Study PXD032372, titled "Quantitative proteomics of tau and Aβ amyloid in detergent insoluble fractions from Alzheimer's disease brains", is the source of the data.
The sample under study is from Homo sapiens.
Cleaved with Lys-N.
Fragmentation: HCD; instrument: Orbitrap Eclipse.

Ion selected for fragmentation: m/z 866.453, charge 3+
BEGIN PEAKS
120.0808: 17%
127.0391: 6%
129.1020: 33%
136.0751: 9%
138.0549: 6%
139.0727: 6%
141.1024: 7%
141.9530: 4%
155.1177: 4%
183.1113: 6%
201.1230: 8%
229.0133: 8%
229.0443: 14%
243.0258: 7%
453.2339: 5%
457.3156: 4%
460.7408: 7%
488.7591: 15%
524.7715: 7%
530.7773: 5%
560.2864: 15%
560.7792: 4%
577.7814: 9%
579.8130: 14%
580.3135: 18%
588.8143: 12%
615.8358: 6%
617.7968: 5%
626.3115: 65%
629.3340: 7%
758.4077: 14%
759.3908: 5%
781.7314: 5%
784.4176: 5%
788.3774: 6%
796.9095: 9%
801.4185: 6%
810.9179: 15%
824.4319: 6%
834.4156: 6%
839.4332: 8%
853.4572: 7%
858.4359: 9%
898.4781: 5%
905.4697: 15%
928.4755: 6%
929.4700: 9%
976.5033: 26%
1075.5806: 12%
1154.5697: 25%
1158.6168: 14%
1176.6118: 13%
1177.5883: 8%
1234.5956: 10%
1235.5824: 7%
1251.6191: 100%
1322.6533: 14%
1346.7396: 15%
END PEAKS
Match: KSSGPTSLFAVTVAPPGARQGQQQAGG, fairly high
PTMs: none; Formula: C111H181N35O37; Bond coverage: 9 of 26; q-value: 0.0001; Stretches of unproven order: K1-L8, P16-A18, R19-G27
Peak assignments: Imm-F (120.08); SL-H2O internal (183.11); SL internal (201.12); b9++ (453.23); b10++ (488.76); y12++ (577.78); b12-H2O++ (579.81); b12-NH3++ (580.31); b12++ (588.81); y13-NH3++ (617.80); y13++ (626.31); b13-H2O++ (629.33); b8 (758.41); b9 (905.47); y9 (929.47); b10 (976.50); b11 (1075.58); y12 (1154.57); b12-H2O (1158.62); b12 (1176.61); y13-NH3 (1234.60); y13 (1251.62); y14 (1322.65); b14 (1346.74)